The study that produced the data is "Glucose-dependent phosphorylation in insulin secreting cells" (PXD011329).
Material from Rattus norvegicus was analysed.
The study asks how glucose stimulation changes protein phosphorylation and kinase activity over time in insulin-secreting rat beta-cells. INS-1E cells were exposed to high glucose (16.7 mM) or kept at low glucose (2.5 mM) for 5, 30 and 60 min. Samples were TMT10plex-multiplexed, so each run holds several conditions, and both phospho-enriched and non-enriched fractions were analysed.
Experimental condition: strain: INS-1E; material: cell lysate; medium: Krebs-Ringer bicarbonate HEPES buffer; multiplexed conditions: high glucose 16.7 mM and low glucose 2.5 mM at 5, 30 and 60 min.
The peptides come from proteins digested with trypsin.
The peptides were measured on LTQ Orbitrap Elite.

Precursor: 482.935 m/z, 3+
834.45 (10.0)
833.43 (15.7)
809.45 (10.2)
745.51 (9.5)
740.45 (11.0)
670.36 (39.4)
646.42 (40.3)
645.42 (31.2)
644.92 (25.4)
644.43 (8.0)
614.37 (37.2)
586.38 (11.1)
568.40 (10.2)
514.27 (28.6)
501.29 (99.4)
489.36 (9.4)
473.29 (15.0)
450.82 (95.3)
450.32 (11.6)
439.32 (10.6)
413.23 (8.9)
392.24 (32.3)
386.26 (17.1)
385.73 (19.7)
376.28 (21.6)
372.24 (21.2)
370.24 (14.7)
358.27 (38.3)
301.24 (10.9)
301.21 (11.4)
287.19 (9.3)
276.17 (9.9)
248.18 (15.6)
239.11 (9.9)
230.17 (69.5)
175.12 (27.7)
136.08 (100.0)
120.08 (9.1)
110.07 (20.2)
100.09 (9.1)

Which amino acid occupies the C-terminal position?
Arginine (R)

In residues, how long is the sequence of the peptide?
Residue count: 11.

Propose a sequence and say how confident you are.
(+229.16)-AAEIYGVTHTR
P(correct): 99%

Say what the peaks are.
136.08 (Y immonium) | 501.29 (b3) | 230.17 (tag ion) | 670.36 (y6) | 614.37 (b4) | 514.27 (y4) | 175.12 (y1) | 372.24 (b2) | 110.07 (H immonium) | 833.43 (y7) | 473.29 (a3) | 301.21 (b1) | 586.38 (a4) | 834.45 (b6) | 239.11 (int TH) | 276.17 (y2) | 413.23 (y3)

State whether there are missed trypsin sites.
It has none.